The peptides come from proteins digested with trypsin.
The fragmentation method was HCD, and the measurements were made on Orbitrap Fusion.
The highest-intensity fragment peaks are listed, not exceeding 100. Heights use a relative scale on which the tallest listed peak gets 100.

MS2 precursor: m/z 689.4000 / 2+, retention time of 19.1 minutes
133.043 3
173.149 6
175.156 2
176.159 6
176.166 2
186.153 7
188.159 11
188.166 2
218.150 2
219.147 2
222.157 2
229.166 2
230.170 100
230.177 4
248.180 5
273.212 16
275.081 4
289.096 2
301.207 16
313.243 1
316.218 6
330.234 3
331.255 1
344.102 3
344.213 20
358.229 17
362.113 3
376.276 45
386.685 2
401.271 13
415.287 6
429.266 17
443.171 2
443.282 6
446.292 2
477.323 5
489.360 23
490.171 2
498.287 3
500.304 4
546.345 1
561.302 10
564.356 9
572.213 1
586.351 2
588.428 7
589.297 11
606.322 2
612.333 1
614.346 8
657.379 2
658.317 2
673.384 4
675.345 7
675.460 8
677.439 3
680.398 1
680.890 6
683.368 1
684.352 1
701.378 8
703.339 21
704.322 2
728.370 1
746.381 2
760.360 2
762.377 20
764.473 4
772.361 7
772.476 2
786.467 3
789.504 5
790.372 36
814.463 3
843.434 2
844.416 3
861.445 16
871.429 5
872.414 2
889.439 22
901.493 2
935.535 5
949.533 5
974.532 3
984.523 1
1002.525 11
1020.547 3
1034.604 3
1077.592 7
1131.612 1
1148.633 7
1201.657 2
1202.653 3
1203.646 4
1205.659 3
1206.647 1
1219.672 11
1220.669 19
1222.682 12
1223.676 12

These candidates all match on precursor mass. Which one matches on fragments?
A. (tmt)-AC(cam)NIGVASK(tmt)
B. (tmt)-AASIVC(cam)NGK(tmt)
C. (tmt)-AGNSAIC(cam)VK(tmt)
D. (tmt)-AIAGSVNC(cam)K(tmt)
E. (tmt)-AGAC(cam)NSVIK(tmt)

E, peptide (tmt)-AGAC(cam)NSVIK(tmt).

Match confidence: confident
Annotated peaks:
376.28: y1
489.36: y2
588.43: y3
675.46: y4
789.50: y5
949.53: y6
1077.59: y8
301.21: b1
358.23: b2
429.27: b3
589.30: b4
703.34: b5
790.37: b6
889.44: b7
1002.53: b8
772.48: y5-NH3
772.36: b6-H2O
871.43: b7-H2O
872.41: b7-NH3
273.21: a1
330.23: a2
401.27: a3
561.30: a4
675.35: a5
762.38: a6
861.45: a7
974.53: a8
680.40: prec-H2O 2+
680.89: prec-NH3 2+
275.08: internal C(cam)N
289.10: internal GAC(cam)
344.10: internal C(cam)NS-H2O
362.11: internal C(cam)NS
133.04: imm. C(cam)
230.17: whole tag